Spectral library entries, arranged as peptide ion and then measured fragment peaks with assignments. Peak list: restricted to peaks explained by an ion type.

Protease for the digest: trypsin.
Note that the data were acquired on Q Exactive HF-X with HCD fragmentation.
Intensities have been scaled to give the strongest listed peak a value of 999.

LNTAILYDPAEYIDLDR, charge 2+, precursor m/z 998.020
136.077;55 (immonium Y)
175.121;147 (y1)
185.131;43 (internal-AI)
201.126;82 (internal-ID-CO)
216.101;87 (internal-NT)
227.178;47 (internal-IL)
228.137;176 (b2)
229.121;76 (internal-ID)
268.169;47 (internal-TAI-H2O)
286.179;125 (internal-TAI)
287.139;104 (internal-NTA)
298.216;58 (internal-AIL)
311.175;178 (b3-H2O)
329.186;178 (b3)
372.229;40 (a4)
382.213;302 (b4-H2O)
383.197;116 (b4-NH3)
399.267;58 (internal-TAIL)
400.224;419 (b4)
403.235;120 (y3)
485.318;79 (a5)
495.299;154 (b5-H2O)
496.284;123 (b5-NH3)
513.310;266 (b5)
518.262;92 (y4)
608.387;53 (b6-H2O)
609.371;82 (b6-NH3)
626.396;57 (b6)
631.351;50 (y5)
772.437;53 (b7-NH3)
794.414;81 (y6)
1091.550;999 (y9)
1206.578;436 (y10)
1369.644;507 (y11)
1482.729;464 (y12)
1595.812;139 (y13)
Match confidence: high, 95%

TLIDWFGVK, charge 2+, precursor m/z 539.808
120.083;64 (immonium F)
129.104;29 (y1-H2O)
130.088;18 (y1-NH3)
147.115;39 (y1)
159.094;45 (immonium W)
187.147;999 (a2)
197.130;17 (b2-H2O)
199.183;42 (internal-LI-CO)
201.126;19 (internal-ID-CO)
215.142;280 (b2)
227.179;12 (internal-LI)
229.122;17 (internal-ID)
246.184;12 (y2)
302.117;23 (internal-DW)
303.207;90 (y3)
328.227;10 (b3)
415.203;20 (internal-IDW)
449.188;12 (internal-DWF)
450.276;76 (y4)
506.209;46 (internal-DWFG)
636.358;134 (y5)
751.387;238 (y6)
864.472;449 (y7)
977.555;23 (y8)
Match confidence: very high, 99%

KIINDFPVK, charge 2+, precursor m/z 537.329
120.083;871 (immonium F)
129.104;999 (y1-H2O)
130.088;205 (y1-NH3)
147.115;310 (y1)
242.190;57 (b2)
343.238;359 (y3)
490.309;205 (y4)
528.818;90 (precursor-NH3++)
584.350;104 (b5)
719.381;149 (y6)
731.421;164 (b6)
832.469;498 (y7)
945.552;193 (y8)
Match confidence: very high, 99%